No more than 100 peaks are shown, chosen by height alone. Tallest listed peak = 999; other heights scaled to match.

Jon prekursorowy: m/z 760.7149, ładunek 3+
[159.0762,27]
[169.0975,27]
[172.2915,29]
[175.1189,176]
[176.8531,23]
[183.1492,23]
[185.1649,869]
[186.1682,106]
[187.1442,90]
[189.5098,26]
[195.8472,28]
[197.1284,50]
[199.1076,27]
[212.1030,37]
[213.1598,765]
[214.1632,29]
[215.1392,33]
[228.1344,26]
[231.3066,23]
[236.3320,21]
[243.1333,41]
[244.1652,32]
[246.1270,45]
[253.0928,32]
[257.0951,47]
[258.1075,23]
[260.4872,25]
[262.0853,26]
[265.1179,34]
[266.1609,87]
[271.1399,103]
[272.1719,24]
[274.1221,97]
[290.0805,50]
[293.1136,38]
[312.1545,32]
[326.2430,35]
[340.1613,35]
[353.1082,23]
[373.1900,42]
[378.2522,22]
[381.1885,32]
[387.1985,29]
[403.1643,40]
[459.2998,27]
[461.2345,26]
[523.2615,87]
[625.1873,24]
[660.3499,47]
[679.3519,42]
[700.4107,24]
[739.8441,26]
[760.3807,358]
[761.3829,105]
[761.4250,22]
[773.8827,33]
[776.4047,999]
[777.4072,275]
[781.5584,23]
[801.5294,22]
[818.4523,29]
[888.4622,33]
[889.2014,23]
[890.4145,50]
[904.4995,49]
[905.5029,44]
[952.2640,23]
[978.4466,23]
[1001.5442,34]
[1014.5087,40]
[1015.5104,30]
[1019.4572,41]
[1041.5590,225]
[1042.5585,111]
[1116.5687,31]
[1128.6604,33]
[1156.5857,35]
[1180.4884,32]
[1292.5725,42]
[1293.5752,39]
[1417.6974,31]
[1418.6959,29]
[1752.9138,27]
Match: IVLC[Carbamidomethyl]ETFNFDHKPGVANYR
Match confidence: 0.99
Elemental formula: C103H154N28O29S; Calculated mass: 2279.1157 Da; Error: +3.1 ppm
Fragment annotation:
mz,ion
175.1189,y1
523.2615,y4
679.3519,y6
776.4047,y7
904.4995,y8
1041.5590,y9
1156.5857,y10
1417.6974,y12
213.1598,b2
326.2430,b3
773.8827,y13-H2O++
185.1649,a2
228.1344,int GVA
246.1270,int LC[Carbamidomethyl]-CO
253.0928,int DH
262.0853,int C[Carbamidomethyl]E-CO
266.1609,int HK
274.1221,int LC[Carbamidomethyl]
290.0805,int C[Carbamidomethyl]E
373.1900,int VLC[Carbamidomethyl]
381.1885,int DHK
403.1643,int LC[Carbamidomethyl]E
186.1682,a2 isotope
214.1632,b2 isotope
777.4072,y7 isotope
905.5029,y8 isotope
1042.5585,y9 isotope
1418.6959,y12 isotope

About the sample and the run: The peptides result from digestion with trypsin. Instrument: Q Exactive.